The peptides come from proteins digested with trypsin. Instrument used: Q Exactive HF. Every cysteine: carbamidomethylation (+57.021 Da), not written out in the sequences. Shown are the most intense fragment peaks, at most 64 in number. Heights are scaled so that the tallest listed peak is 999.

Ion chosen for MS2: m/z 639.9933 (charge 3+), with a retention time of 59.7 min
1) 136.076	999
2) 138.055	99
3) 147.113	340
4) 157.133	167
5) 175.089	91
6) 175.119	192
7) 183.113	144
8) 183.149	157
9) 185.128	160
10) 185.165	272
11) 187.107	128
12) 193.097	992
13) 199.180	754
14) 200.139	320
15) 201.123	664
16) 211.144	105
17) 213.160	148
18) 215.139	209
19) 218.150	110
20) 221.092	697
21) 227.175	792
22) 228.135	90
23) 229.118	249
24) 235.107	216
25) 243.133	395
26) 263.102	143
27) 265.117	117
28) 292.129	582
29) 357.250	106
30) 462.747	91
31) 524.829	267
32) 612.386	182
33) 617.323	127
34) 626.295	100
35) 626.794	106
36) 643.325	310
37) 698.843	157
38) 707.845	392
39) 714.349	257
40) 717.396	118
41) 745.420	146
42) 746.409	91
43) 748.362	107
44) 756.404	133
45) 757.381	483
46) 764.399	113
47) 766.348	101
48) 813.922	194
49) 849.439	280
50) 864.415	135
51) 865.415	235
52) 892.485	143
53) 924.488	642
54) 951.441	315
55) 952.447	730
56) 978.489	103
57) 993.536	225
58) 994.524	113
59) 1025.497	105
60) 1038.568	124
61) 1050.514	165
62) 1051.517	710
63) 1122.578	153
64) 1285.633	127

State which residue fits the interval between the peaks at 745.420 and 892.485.
Peak-to-peak difference 147.065; matches phenylalanine (F), residue mass 147.068.

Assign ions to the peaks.
136.08 Y immonium, 147.11 y1, 157.13 int(AL-28), 185.13 int(AL), 185.17 int(LV-28), 193.10 a2, 200.14 y2-18, 201.12 y2-17, 213.16 int(LV), 218.15 y2, 221.09 b2, 229.12 int(VE), 235.11 int(YA), 292.13 b3, 617.32 y6, 643.33 y11^2, 698.84 y12-18^2, 707.85 y12^2, 745.42 y7, 757.38 y13^2, 813.92 y14^2, 849.44 y15^2, 892.49 y8, 993.54 y9, 1122.58 y10, 1285.63 y11

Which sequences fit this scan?
- GYALVEYETFKEAQAAK 99%

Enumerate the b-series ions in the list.
b2 and b3.

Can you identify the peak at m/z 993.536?
The signal at m/z 993.536 corresponds to y9, namely the last 9 residues (TFKEAQAAK), charge 1+.